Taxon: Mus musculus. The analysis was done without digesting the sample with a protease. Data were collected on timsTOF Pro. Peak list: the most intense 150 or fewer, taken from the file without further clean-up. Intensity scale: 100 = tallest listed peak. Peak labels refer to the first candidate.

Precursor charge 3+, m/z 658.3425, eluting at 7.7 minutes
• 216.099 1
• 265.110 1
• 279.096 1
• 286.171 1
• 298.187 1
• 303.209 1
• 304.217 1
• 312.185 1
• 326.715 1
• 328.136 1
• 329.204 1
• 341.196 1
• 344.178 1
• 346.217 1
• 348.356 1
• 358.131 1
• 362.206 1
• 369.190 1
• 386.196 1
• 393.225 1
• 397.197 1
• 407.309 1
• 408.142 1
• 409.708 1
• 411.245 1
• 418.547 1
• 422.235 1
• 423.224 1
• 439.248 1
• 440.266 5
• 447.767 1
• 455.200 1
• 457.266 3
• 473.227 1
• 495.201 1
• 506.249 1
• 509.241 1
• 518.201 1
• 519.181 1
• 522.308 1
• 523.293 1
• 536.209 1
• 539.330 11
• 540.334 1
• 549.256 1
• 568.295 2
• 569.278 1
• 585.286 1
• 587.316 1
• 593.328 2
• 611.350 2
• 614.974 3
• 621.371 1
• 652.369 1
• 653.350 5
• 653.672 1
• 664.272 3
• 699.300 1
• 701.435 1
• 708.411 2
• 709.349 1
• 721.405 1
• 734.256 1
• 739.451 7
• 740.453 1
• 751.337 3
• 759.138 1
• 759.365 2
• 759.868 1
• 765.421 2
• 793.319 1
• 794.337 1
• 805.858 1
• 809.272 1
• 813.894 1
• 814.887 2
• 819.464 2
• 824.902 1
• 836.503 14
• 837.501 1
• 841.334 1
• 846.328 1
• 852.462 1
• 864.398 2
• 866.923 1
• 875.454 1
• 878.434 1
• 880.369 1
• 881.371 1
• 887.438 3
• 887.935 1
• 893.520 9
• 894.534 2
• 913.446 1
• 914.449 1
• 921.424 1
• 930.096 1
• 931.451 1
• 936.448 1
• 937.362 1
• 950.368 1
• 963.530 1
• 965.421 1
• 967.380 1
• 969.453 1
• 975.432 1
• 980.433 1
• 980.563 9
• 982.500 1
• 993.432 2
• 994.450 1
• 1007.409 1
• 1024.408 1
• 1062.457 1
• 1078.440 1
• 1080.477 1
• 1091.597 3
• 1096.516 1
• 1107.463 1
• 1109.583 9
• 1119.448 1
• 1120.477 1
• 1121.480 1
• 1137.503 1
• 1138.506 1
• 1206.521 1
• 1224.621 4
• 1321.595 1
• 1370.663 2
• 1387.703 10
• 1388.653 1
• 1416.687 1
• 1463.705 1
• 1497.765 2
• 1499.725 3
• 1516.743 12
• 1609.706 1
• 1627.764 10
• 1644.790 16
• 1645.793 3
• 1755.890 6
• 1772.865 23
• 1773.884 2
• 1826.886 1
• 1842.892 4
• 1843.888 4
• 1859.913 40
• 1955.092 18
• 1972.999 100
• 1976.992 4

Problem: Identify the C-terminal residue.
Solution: Lysine, K.

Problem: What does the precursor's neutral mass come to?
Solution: 1972.006 Da, calculated as (m/z − 1.00728) × 3.

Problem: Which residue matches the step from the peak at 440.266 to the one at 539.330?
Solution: Peak-to-peak difference 99.064; matches valine (V), residue mass 99.068.

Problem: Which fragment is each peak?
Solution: {"303.209": "y2 +RK", "440.266": "y3 +H", "539.330": "y4 +V", "326.715": "y5++ +I", "739.451": "y6 +S", "836.503": "y7 +P", "893.520": "y8 +G", "980.563": "y9 +S", "1109.583": "y10 +E", "1224.621": "y11 +D", "1387.703": "y12 +Y", "1516.743": "y13 +E", "1644.790": "y14 +Q", "1772.865": "y15 +K", "1859.913": "y16 +S", "457.266": "b4", "864.398": "b7 +EYD", "993.432": "b8 +E", "1080.477": "b9 +S", "1137.503": "b10 +G", "1321.595": "b12 +PS", "1826.886": "b16", "522.308": "y4-NH3", "819.464": "y7-NH3", "963.530": "y9-NH3", "1091.597": "y10-H2O", "1370.663": "y12-NH3", "1499.725": "y13-NH3", "1627.764": "y14-NH3", "813.894": "y14-H2O++", "1755.890": "y15-NH3", "878.434": "y15-NH3++", "1842.892": "y16-NH3", "312.185": "b3-NH3", "568.295": "b5-H2O", "569.278": "b5-NH3", "975.432": "b8-H2O", "1062.457": "b9-H2O", "1120.477": "b10-NH3", "1416.687": "b13-H2O", "1972.999": "precursor", "279.096": "YD internal", "540.334": "y4 iso1", "740.453": "y6 iso1", "837.501": "y7 iso1", "1121.480": "b10-NH3 iso1", "1138.506": "b10 iso1", "1645.793": "y14 iso1", "1843.888": "y16-NH3 iso1"}

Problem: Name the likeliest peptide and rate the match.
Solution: ISKQEYDESGPSIVHRK, 99%